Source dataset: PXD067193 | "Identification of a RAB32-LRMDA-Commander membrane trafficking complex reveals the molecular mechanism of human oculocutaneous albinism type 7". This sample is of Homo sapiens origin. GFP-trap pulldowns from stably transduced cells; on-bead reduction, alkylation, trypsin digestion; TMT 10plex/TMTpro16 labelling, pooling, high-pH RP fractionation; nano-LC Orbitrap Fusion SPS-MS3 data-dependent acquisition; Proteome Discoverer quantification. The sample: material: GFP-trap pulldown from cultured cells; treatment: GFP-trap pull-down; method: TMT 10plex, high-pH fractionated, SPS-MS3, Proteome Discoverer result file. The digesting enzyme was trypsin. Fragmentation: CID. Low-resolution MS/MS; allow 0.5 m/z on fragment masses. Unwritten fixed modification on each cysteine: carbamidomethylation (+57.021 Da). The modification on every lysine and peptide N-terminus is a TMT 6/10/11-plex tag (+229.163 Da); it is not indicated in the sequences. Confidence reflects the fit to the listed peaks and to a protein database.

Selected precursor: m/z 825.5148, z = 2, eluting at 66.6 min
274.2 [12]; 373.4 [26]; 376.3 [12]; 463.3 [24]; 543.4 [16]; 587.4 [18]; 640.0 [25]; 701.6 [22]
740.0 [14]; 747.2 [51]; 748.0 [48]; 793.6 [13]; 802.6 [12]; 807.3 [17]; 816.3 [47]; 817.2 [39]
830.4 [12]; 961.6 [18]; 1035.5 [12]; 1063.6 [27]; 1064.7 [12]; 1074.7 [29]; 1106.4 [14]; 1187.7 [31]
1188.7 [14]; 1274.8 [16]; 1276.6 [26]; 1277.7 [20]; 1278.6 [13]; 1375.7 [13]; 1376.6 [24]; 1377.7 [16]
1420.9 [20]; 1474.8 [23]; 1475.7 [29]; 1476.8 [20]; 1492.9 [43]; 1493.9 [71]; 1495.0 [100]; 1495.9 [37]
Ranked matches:
1. KNEMLLSK - confident
Molecular formula: C65[13C]12H135N14[15N]3O19S
Calculated monoisotopic mass: 1649.0154 Da
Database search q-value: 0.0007
Protein match: Coiled-coil domain-containing protein 93 (CCDC93, Q567U6)
Protein's organism: Homo sapiens
Order taken from the database: none
Matched peaks: y1 at 376.3, y2 at 463.3, b1 at 587.4, b2 at 701.6, a3 at 802.6, precursor-18^2 at 816.3, b3 at 830.4, b4 at 961.6, y7 at 1063.6, y7 13C at 1064.7, b5 at 1074.7, b6 at 1187.7, b6 13C at 1188.7, b7 at 1274.8